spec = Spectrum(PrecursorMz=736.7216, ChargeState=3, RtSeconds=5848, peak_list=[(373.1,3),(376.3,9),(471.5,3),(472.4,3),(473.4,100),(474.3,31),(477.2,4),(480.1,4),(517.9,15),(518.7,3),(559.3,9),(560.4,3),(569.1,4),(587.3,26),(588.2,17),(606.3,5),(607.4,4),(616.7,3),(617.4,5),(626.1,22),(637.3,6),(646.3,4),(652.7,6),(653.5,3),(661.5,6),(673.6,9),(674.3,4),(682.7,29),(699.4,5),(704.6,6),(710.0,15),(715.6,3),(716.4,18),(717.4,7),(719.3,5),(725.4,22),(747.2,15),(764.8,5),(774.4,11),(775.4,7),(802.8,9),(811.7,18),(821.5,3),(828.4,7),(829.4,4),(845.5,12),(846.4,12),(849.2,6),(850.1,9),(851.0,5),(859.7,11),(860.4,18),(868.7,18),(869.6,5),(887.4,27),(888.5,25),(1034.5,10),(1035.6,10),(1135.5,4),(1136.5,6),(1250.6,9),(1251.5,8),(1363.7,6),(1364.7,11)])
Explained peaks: 376.3 y1 +K(tmt), 473.4 y2 +P, 587.3 y3 +N, 716.4 y4 +E, 845.5 y5 +E, 661.5 y9(2+), 559.3 b3 +(tmt)-LSE, 646.3 b4 +S, 774.4 b6 +GA, 887.4 b7 +I, 1034.5 b8 +M(ox), 517.9 b8(2+), 1135.5 b9 +T, 1250.6 b10 +D, 626.1 b10(2+), 1363.7 b11 +L, 682.7 b11(2+), 747.2 b12(2+) +E, 811.7 b13(2+) +E, 868.7 b14(2+) +N, 699.4 y4-NH3, 673.6 b11-H2O(2+), 474.3 y2 isotope, 560.4 b3 isotope, 717.4 y4 isotope, 775.4 b6 isotope, 1251.5 b10 isotope
Peptide: (tmt)-LSESGAIM(ox)TDLEENPK(tmt)
Estimated probability: 0.99
Modified residues: a TMT 6/10/11-plex tag on the N-terminus, oxidation on M8 and a TMT 6/10/11-plex tag on K16
Theoretical neutral mass: 2207.1397 Da
Matched intensity: 61%
Backbone bonds with an ion: 12 of 15
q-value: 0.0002
Source protein: Phosducin-like protein 3 (PDCL3, Q9H2J4)
Residues: 198-213
Protein's organism: Homo sapiens

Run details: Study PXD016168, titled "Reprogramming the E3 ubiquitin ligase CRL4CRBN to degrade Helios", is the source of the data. The sample is from Homo sapiens. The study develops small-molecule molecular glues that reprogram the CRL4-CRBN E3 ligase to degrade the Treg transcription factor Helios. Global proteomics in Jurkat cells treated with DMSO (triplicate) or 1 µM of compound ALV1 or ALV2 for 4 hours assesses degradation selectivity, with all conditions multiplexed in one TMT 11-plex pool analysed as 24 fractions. Urea lysis, reduction/alkylation, methanol/chloroform precipitation, LysC/trypsin digestion, TMT 11-plex labelling, high-pH reversed-phase fractionation into 24 pooled fractions; nanoLC 190 min gradient on Orbitrap Fusion Lumos. The enzyme used for digestion was trypsin. Acquired on Orbitrap Fusion Lumos with CID. Low-resolution MS/MS; allow 0.5 m/z on fragment masses.